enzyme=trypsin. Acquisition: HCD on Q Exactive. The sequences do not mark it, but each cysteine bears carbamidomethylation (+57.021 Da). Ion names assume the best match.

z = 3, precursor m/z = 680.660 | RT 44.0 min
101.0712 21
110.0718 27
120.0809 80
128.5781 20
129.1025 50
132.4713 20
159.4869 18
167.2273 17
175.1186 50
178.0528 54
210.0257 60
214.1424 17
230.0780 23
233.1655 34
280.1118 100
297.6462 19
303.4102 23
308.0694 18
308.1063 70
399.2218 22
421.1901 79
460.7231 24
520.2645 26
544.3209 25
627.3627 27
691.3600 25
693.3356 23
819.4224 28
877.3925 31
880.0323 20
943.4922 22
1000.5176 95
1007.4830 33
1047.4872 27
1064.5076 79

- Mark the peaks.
  101.0712 = Q immonium, 120.0809 = F immonium, 175.1186 = y1, 230.0780 = int DN, 280.1118 = a2, 308.1063 = b2, 421.1901 = b3, 520.2645 = b4, 544.3209 = y4, 691.3600 = y5, 819.4224 = y6, 877.3925 = b8, 943.4922 = y8-64, 1000.5176 = y9-64, 1007.4830 = y8, 1047.4872 = y9-17, 1064.5076 = y9

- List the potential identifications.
  CFIVGADNVGSTQM(ox)QQIR, probability 99%

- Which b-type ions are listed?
  b2, b3, b4 and b8.

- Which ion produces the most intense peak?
  The ion a2 accounts for m/z 280.1118: the first 2 residues (CF), charge 1+, minus CO.